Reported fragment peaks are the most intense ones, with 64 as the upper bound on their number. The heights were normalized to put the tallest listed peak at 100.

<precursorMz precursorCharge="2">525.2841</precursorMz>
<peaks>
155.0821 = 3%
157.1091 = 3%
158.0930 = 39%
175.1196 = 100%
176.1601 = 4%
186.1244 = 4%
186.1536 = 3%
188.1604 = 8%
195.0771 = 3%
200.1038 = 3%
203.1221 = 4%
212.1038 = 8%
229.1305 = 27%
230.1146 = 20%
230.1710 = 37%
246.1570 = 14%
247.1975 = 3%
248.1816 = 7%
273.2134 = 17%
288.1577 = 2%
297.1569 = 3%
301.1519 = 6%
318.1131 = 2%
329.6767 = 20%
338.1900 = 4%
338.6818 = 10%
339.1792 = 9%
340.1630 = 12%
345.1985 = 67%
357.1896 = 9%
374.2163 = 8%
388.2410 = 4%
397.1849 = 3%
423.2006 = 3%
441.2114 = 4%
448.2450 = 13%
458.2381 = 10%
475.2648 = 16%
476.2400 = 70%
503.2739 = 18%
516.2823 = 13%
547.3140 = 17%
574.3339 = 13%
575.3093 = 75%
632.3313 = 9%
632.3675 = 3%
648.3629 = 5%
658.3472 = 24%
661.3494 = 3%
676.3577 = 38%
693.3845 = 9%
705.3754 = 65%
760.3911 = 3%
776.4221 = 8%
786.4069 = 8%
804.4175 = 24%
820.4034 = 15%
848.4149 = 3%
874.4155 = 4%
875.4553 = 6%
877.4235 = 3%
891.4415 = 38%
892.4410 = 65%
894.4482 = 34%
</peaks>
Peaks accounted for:
mz,ion
175.1196,y1 +R
246.1570,y2 +A
374.2163,y3 +Q
475.2648,y4 +T
574.3339,y5 +V
705.3754,y6 +M
345.1985,b1 +[TMT6plex]-D
476.2400,b2 +M
575.3093,b3 +V
676.3577,b4 +T
804.4175,b5 +Q
875.4553,b6 +A
157.1091,y1-H2O
158.0930,y1-NH3
229.1305,y2-NH3
357.1896,y3-NH3
458.2381,y4-NH3
658.3472,b4-H2O
786.4069,b5-H2O
448.2450,a2
547.3140,a3
648.3629,a4
776.4221,a5
516.2823,parent-H2O++
200.1038,int(QA)
212.1038,int(TQ-H2O)
230.1146,int(TQ)
301.1519,int(TQA)
230.1710,whole tag
Best candidate: [TMT6plex]-DMVTQAR
Confidence: near certain
Also possible: none
Modified residues: a TMT 6/10/11-plex tag on the N-terminus; Calculated mass: 1048.5538 Da; Matched intensity: 69%; Cleavages seen: 6 of 6; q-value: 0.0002; Protein match: BcDNA.GH08312 (Sap-r, Q9Y125); Residues: 77-83; Protein's organism: Drosophila melanogaster

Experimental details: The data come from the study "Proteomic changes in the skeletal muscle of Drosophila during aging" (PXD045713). organism=Drosophila melanogaster. Sample conditions: run type: fraction series; strain: w1118; material: thorax (skeletal muscle), male; mixed conditions: age 1 week and 8 weeks; fraction: 9. Enzymatic digestion was performed using trypsin. How were the spectra acquired? On Orbitrap Fusion, using HCD.